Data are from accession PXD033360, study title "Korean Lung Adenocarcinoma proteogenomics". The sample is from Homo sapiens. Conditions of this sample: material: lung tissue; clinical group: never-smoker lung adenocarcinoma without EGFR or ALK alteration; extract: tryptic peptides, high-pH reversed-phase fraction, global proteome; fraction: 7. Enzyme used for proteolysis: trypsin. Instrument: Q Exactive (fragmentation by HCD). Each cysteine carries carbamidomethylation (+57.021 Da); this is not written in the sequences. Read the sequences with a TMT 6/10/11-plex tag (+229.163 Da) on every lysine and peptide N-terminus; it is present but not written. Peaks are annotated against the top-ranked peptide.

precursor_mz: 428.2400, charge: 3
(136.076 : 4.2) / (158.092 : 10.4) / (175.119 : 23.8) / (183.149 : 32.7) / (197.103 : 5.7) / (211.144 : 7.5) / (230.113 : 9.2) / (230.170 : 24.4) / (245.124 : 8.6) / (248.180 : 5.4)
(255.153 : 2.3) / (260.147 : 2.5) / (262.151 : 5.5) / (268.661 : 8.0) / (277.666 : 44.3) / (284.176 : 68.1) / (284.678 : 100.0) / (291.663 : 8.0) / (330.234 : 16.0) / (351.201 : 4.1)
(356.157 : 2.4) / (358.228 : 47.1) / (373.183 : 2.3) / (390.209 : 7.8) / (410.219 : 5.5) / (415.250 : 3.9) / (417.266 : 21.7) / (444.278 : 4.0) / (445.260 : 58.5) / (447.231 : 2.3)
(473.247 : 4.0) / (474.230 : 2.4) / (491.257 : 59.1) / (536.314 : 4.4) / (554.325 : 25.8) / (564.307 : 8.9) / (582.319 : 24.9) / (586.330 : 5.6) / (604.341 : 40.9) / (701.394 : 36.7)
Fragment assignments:
  175.119 y1
  262.151 y2
  390.209 y3
  491.257 y4
  604.341 y5
  701.394 y6
  351.201 y6^2+
  358.228 b1
  445.260 b2
  582.319 b3
  291.663 b3^2+
  158.092 y1-NH3
  245.124 y2-NH3
  373.183 y3-NH3
  473.247 y4-H2O
  474.230 y4-NH3
  586.330 y5-H2O
  564.307 b3-H2O
  330.234 a1
  417.266 a2
  554.325 a3
  183.149 int PL-CO
  211.144 int PL
  230.113 int TQ
  230.170 cleaved tag
Suggested sequence: QSHPLTQSR, 0.99
Calculated mass: 1281.6992 Da | Explained intensity: 65% | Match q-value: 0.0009 | Protein match: Tensin-1 (TNS1, Q9HBL0) | Position in protein: 880-888 | Residues the ladder does not order: none